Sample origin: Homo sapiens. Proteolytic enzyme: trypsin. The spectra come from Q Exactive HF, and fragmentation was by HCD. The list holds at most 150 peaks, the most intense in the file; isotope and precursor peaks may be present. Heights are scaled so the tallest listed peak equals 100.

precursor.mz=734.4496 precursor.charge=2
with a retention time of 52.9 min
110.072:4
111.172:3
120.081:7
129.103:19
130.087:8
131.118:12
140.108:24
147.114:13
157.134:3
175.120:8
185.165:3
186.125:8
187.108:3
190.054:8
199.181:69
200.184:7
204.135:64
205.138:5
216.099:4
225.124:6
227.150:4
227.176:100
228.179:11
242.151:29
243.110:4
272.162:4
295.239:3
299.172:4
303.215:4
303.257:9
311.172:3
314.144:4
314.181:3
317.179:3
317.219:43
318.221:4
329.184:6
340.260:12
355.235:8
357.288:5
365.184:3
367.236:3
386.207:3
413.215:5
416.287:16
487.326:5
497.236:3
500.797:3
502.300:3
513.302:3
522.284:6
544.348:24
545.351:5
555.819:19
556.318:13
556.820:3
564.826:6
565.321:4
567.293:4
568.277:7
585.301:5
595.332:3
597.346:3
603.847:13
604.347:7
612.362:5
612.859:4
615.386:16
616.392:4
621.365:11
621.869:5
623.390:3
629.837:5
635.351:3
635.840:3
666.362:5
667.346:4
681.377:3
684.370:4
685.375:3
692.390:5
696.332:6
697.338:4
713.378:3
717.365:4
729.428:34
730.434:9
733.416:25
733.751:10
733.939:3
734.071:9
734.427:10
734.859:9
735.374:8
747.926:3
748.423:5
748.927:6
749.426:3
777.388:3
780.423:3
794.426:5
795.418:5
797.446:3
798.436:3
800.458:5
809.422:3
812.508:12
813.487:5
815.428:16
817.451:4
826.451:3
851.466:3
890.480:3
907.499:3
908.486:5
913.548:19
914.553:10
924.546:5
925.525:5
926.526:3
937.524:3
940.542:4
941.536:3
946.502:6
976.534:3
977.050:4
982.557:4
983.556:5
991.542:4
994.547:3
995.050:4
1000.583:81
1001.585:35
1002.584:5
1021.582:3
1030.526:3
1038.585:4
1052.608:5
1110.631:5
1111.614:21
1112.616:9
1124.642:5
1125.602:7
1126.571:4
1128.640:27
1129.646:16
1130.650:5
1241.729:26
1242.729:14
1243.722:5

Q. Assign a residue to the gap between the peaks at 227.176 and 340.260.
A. The spacing of 113.084 matches leucine or isoleucine (L/I), whose residue mass is 113.084.

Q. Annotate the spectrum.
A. 147.114 -> y1 | 204.135 -> y2 | 317.219 -> y3 | 416.287 -> y4 | 487.326 -> y5 | 544.348 -> y6 | 615.386 -> y7 | 729.428 -> y8 | 913.548 -> y9 | 1000.583 -> y10 | 500.797 -> y10++ | 1128.640 -> y11 | 564.826 -> y11++ | 1241.729 -> y12 | 621.365 -> y12++ | 227.176 -> b2 | 340.260 -> b3 | 924.546 -> b8 | 1052.608 -> b10 | 129.103 -> y1-H2O | 130.087 -> y1-NH3 | 186.125 -> y2-H2O | 187.108 -> y2-NH3 | 983.556 -> y10-NH3 | 1110.631 -> y11-H2O | 1111.614 -> y11-NH3 | 555.819 -> y11-H2O++ | 612.362 -> y12-H2O++ | 199.181 -> a2 | 216.099 -> internal QS | 242.151 -> internal LQ | 243.110 -> internal NAG | 272.162 -> internal SK[Propionyl] | 299.172 -> internal K[Propionyl]N | 311.172 -> internal LQS-H2O | 329.184 -> internal LQS | 355.235 -> internal LLQ | 386.207 -> internal SK[Propionyl]N | 513.302 -> internal LQSK[Propionyl] | 200.184 -> a2 isotope | 205.138 -> y2 isotope | 228.179 -> b2 isotope | 318.221 -> y3 isotope | 545.351 -> y6 isotope | 556.318 -> y11-H2O++ isotope | 556.820 -> y11-H2O++ 2nd isotope | 612.859 -> y12-H2O++ isotope | 616.392 -> y7 isotope | 621.869 -> y12++ isotope | 730.434 -> y8 isotope | 914.553 -> y9 isotope | 1001.585 -> y10 isotope | 1002.584 -> y10 2nd isotope | 1112.616 -> y11-NH3 isotope | 1129.646 -> y11 isotope | 1130.650 -> y11 2nd isotope | 1242.729 -> y12 isotope | 1243.722 -> y12 2nd isotope

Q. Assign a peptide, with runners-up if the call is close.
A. ILLQSK[Propionyl]NAGAVIGK
Estimated probability: 90%
Alternative assignments: none

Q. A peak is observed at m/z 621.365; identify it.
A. The signal at m/z 621.365 corresponds to y12++, namely the last 12 residues (LQSKNAGAVIGK), charge 2+.

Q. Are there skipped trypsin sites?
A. No.

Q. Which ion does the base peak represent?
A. The m/z 227.176 peak is b2, meaning the first 2 residues (IL), charge 1+.

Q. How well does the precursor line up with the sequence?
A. The calculated m/z comes out at 734.4483, for an error of +1.8 ppm.